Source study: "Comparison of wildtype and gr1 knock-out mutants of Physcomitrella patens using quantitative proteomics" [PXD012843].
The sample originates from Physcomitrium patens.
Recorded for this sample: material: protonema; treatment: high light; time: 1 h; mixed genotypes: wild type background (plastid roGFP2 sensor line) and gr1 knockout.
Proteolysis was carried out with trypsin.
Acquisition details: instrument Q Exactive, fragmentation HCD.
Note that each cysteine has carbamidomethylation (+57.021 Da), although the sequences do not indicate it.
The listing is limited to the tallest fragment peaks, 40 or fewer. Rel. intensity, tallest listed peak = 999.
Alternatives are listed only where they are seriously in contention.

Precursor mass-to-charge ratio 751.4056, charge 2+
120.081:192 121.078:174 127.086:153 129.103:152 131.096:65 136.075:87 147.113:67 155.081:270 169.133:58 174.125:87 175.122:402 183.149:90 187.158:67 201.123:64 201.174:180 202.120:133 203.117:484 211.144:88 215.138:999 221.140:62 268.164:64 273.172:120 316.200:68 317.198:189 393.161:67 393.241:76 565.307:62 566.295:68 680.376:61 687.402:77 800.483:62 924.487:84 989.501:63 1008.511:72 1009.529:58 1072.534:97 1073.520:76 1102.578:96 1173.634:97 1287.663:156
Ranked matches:
1. GPLENLLDHLANPV (fairly high, 90%)
Formula: C67H108N18O21
Mass error: +2.0 ppm
Share of listed intensity explained: 32%
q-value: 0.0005
Protein match: Chlorophyll a-b binding protein, chloroplastic (LOC112296073, A0A2K1IZ77)
Location: 280-293
Neutral mass: 1500.797 Da
Specificity: one end was not made by the enzyme
Residues whose order the peaks leave open: G1-P2, E4-H9, A11-N12, P13-V14
Fragment annotation: 215.138 = y2, 155.081 = b2, 1287.663 = b12, 127.086 = a2, 1102.578 = b10, 268.164 = b3, 989.501 = b9